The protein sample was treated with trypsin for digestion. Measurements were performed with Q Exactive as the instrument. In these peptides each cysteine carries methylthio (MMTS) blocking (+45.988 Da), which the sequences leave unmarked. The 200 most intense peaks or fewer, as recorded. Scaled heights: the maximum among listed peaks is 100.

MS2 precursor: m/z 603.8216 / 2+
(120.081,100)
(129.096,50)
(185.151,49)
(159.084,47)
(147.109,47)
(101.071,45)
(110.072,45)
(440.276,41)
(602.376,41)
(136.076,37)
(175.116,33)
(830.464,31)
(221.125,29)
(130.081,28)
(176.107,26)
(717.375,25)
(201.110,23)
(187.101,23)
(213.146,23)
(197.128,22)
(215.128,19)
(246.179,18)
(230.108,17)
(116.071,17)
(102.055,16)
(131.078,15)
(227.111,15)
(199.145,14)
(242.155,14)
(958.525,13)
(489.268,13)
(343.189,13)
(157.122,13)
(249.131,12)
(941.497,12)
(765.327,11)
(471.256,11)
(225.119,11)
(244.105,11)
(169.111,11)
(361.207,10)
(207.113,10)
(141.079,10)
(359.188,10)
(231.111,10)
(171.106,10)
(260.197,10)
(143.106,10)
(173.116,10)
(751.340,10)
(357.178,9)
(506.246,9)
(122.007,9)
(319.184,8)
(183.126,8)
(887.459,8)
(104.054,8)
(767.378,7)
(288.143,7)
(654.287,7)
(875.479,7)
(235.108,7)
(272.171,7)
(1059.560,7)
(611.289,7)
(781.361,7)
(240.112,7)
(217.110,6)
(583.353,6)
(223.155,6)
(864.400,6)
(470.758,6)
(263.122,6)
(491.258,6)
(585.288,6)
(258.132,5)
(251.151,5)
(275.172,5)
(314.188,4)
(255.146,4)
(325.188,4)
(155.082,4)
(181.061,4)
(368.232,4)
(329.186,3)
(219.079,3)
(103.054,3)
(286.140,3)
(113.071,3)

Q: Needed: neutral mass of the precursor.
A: M = (m/z − 1.00728) × 2 = 1205.629 Da.

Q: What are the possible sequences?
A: FTQLDLQDVK
Confidence: high
Runners-up: none close

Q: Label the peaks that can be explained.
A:
101.07 Q immonium
120.08 F immonium
221.13 a2
246.18 y2
357.18 QLD internal
359.19 y6^2
361.21 y3
470.76 y8-H2O^2
471.26 y4-H2O
489.27 y4
717.38 y6
830.46 y7
941.50 y8-NH3
958.53 y8
1059.56 y9